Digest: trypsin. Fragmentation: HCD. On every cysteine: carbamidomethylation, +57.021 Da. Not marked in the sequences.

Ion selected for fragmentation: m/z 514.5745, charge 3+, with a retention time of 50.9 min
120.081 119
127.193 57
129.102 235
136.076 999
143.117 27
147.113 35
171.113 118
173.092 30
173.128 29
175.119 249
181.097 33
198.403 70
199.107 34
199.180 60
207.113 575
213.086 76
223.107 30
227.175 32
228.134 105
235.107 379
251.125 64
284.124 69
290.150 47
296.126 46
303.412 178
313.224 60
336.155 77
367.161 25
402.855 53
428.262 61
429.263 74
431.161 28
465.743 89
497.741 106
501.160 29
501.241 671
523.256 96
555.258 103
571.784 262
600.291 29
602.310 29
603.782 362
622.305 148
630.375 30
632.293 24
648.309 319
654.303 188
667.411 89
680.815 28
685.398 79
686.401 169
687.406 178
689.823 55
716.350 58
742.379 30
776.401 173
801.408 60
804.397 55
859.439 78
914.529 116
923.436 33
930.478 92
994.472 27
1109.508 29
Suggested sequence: YATPDAM[Oxidation]KFPNDR 0.99
Modifications: oxidation on M7 | Formula: C67H100N18O22S | Calculated mass: 1540.6980 Da | Backbone bonds with an ion: 11 of 12 | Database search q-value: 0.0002
Peaks accounted for: y1 = 175.119; y2 = 290.150; y4 = 501.241; y4^2 = 251.125; y5 = 648.309; y6 = 776.401; y7 = 923.436; y8 = 994.472; y8^2 = 497.741; y9 = 1109.508; y9^2 = 555.258; y10^2 = 603.782; y10^3 = 402.855; y11^2 = 654.303; y12^2 = 689.823; b2 = 235.107; b3 = 336.155; y7-CH4SO = 859.439; y8-CH4SO = 930.478; y8-CH4SO^2 = 465.743; y9-CH4SO^2 = 523.256; y10-CH4SO^2 = 571.784; y11-CH4SO^2 = 622.305; y12-H2O^2 = 680.815; a2 = 207.113; int. TP-CO = 171.113; int. AT = 173.092; int. TP-H2O = 181.097; int. TP = 199.107; int. PD = 213.086; int. PDA = 284.124; int. PDAM[Oxidation] = 431.161; F immonium = 120.081; Y immonium = 136.076